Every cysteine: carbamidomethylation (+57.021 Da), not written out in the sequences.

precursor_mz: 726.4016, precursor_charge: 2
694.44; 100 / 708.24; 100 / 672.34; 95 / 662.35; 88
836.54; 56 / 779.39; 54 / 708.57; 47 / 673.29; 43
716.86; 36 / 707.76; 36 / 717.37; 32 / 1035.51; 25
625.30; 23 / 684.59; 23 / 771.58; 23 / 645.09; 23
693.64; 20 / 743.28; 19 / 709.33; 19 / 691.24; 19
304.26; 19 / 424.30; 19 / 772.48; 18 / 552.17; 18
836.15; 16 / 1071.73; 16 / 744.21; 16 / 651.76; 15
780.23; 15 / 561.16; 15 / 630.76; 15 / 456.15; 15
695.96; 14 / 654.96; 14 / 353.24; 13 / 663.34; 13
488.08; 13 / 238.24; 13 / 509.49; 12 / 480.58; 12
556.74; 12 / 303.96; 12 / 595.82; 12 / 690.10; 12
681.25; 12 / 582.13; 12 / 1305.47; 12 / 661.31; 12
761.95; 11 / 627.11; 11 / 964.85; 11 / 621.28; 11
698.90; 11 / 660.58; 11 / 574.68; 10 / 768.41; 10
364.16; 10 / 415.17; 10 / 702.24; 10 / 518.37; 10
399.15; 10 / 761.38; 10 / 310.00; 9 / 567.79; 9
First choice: GM[Oxidation]VLAKPGSITPHK - likely, 70%; GM[Oxidation]VLAKGPSITPHK - unlikely, 20%
These differ by one swap of neighbours.
Precursor neutral mass: 1450.789 Da
Explained peaks for the leading candidate: [(304.26, "b3"), (364.16, "y3-NH3"), (399.15, "b4-H2O"), (488.08, "b5"), (518.37, "y10 2+"), (717.37, "precursor-H2O 2+"), (836.54, "y8"), (1035.51, "y10"), (1071.73, "b11")]

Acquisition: Taxon: Prymnesium parvum. Experimental condition: strain: 12B1; material: lyophilized cell pellet; extract: tryptic peptides (urea/SDS lysate). The digestion used trypsin. Mass spectrometer: Orbitrap Fusion. Fragmentation method: CID. Fragment tolerance: 0.5 m/z.